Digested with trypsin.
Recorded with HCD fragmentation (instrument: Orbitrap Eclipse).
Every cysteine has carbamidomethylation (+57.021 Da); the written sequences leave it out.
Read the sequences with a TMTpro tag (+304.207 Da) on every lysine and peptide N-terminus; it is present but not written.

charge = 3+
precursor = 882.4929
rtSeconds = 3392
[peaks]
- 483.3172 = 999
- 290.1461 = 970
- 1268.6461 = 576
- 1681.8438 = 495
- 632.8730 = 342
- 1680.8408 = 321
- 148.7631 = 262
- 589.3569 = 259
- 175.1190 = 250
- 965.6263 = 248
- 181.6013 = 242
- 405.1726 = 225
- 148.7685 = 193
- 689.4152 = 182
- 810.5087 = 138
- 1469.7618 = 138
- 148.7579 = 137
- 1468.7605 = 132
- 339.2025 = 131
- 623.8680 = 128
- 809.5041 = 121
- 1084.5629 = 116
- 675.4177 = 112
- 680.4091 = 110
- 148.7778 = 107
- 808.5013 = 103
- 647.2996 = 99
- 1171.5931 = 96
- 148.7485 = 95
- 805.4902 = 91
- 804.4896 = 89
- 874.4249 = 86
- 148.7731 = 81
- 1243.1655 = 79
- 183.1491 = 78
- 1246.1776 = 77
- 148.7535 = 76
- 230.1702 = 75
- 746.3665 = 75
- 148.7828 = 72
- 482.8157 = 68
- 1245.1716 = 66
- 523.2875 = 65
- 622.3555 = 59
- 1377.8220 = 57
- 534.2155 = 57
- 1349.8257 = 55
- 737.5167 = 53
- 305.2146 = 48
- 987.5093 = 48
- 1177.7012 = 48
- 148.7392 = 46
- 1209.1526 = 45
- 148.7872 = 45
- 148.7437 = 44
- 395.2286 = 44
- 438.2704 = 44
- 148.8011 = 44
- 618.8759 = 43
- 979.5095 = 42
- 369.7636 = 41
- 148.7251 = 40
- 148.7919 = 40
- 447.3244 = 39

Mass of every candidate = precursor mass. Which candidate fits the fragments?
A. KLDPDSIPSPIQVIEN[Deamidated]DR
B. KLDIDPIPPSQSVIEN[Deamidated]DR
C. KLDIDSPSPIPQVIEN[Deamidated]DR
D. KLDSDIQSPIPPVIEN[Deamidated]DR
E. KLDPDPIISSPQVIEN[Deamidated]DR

A. The b and y ions that match come to 21 for A, 10 for B, 15 for C, 10 for D and 14 for E.

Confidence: 99%
Peak labels:
175.1190  y1
290.1461  y2
305.2146  cleaved tag
339.2025  internal-PIQ
395.2286  internal-IPSP
405.1726  y3
438.2704  internal-PIQV
483.3172  b3^2
523.2875  internal-PSPIQ
534.2155  y4
589.3569  b5^2
622.3555  internal-PSPIQV
623.8680  b6-18^2
632.8730  b6^2
647.2996  y5
680.4091  b7-18^2
689.4152  b7^2
737.5167  b1
746.3665  y6
874.4249  y7
965.6263  b3
987.5093  y8
1084.5629  y9
1171.5931  y10
1177.7012  b5
1268.6461  y11
1349.8257  a7
1377.8220  b7
1468.7605  y13
1469.7618  y13 13C
1680.8408  y15
1681.8438  y15 13C